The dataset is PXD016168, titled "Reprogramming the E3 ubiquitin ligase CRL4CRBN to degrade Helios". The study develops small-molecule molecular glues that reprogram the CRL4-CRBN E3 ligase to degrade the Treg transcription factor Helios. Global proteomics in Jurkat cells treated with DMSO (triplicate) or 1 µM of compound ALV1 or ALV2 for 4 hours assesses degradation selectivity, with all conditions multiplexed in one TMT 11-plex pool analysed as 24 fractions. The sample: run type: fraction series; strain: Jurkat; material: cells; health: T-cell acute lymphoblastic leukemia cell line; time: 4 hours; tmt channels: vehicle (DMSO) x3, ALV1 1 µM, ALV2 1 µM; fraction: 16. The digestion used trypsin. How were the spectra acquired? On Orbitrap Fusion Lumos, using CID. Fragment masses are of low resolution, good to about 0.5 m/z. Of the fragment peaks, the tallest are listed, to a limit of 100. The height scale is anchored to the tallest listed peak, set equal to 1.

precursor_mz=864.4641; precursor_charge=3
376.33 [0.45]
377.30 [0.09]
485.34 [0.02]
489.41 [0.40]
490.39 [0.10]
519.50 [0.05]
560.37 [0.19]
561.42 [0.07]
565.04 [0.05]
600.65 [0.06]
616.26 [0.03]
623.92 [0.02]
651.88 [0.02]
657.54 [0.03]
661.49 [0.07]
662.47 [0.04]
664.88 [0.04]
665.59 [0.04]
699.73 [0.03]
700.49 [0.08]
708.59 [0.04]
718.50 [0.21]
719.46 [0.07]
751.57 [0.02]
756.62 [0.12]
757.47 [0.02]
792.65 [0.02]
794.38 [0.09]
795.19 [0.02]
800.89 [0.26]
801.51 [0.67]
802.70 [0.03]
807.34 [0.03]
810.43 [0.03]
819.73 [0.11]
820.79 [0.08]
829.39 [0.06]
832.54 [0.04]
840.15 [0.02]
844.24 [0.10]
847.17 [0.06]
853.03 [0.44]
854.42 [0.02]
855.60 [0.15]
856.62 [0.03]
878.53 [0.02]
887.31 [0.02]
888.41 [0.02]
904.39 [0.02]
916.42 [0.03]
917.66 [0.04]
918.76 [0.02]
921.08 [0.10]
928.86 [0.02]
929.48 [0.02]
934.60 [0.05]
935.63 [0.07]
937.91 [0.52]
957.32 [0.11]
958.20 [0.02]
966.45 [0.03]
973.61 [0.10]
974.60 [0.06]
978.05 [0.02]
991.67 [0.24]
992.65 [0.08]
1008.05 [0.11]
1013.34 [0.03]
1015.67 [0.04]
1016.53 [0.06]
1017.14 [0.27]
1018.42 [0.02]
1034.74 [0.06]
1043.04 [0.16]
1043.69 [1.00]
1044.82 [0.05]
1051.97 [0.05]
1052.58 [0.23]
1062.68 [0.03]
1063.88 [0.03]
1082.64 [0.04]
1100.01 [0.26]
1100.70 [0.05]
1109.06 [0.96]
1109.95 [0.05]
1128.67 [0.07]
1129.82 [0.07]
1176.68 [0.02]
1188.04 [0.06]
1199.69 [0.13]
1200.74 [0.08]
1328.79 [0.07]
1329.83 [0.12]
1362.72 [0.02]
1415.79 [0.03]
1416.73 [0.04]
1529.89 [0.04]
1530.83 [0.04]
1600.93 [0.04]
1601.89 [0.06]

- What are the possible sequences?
  - (tmt)-IGQEVVC(cam)LAESNAGDTGTAIK(tmt) (prob. 0.99)

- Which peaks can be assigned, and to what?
    376.33 y1
  489.41 y2
  560.37 y3
  661.49 y4
  718.50 y5
  819.73 y6
  934.60 y7
  991.67 y8
  1062.68 y9
  1176.68 y10
  657.54 b4
  855.60 b6
  1015.67 b7
  1128.67 b8
  1199.69 b9
  1328.79 b10
  664.88 b10 2+
  1415.79 b11
  1529.89 b12
  1600.93 b13
  800.89 b13 2+
  937.91 b16 2+
  1016.53 b18 2+
  700.49 y5-H2O
  973.61 y8-H2O
  1043.04 b19-H2O 2+
  756.62 b12-H2O 2+ or b5
  377.30 y1 iso1
  490.39 y2 iso1
  561.42 y3 iso1
  719.46 y5 iso1
  856.62 b6 iso1
  992.65 y8 iso1
  1200.74 b9 iso1
  1530.83 b12 iso1